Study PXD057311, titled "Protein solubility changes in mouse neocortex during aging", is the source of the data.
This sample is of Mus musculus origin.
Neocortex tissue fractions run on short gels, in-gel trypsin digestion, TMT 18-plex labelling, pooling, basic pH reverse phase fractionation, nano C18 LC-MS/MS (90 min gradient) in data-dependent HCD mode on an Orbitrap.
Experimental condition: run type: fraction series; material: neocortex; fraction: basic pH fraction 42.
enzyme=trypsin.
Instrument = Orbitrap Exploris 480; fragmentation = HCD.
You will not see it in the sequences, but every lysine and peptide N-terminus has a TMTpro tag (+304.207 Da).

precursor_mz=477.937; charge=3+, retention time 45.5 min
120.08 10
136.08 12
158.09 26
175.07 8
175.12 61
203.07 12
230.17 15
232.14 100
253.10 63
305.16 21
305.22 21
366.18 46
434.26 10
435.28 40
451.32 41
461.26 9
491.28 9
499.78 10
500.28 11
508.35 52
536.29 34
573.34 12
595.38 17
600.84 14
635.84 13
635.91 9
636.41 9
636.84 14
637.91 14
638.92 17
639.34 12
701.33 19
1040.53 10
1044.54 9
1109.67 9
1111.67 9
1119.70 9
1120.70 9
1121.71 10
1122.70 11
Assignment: EGPRDILDGR
Conf.: 99%
Next best: none close
Molecular formula: C54[13C]7H103N17[15N]2O20
Calculated mass: 1430.7802 Da
Intensity explained: 33%
Cleavages seen: 5 of 9
Measured neutral mass: 1430.789 Da
Annotated peaks: y1-NH3 at 158.09, y1 at 175.12, y2 at 232.14, tag ion at 305.22, b1 at 434.26, b2 at 491.28, y9²⁺ at 499.78, y9²⁺ iso1 at 500.28, y5 at 573.34, b8²⁺ at 600.84